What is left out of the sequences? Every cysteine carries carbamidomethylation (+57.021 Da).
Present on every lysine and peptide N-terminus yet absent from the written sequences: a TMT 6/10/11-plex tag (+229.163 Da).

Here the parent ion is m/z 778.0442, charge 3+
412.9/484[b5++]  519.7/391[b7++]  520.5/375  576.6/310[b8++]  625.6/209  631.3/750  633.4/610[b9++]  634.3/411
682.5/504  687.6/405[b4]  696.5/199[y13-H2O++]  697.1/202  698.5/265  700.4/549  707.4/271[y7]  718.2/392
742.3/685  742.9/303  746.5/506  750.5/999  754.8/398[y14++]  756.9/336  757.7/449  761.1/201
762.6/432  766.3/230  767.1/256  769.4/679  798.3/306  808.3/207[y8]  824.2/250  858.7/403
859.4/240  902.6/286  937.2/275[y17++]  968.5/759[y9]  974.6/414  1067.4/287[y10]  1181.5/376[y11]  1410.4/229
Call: DDLNHVDLNVCTSFSGPGR - firm
PTMs: only the fixed ones | Calculated mass: 2331.1116 Da | Mass error: -0.4 ppm | Source protein: CD109 antigen (CD109, Q6YHK3) | Organism: Homo sapiens | Neutral mass: 2331.111 Da | Order not shown by the fragments: D1-D2, L3-N4, V6-D7, S13-R19

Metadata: Sample species: Homo sapiens. Sample details: fraction: 17. The proteins underwent trypsin digestion. Mass spectrometer: Orbitrap Fusion Lumos. Fragmentation method: CID. Low-resolution MS/MS; allow 0.5 m/z on fragment masses.